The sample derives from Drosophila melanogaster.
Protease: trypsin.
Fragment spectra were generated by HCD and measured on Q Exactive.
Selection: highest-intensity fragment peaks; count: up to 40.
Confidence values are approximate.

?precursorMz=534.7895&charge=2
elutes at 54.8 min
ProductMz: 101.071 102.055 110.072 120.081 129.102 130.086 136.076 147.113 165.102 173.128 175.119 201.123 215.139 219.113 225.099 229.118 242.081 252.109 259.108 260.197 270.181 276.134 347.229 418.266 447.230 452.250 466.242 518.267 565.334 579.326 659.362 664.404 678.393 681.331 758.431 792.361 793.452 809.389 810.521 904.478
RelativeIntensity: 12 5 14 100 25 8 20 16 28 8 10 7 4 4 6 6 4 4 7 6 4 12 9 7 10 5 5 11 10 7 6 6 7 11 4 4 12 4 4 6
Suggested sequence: FQEVFASLK (99%)
Molecular formula: C51H77N11O14; Calculated monoisotopic mass: 1067.5651 Da; Mass error: -0.7 ppm; Share of listed intensity explained: 62%; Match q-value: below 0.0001; Protein: Mediator of RNA polymerase II transcription subunit 30 (MED30, Q9W0P3); Position in protein: 197-205; Species: Drosophila melanogaster; Neutral mass: 1067.564 Da; Order not fixed by the main ion series: F1-Q2
Fragment assignments: 101.071: immonium Q, 102.055: immonium E, 120.081: immonium F, 129.102: y1-H2O, 130.086: y1-NH3, 147.113: y1, 201.123: y4-NH3²⁺, 219.113: internal FA, 229.118: internal EV, 259.108: b2-NH3, 260.197: y2, 276.134: b2, 347.229: y3, 418.266: y4, 452.250: y8-H2O²⁺, 565.334: y5, 664.404: y6, 792.361: b7-NH3, 793.452: y7, 809.389: b7, 904.478: y8-NH3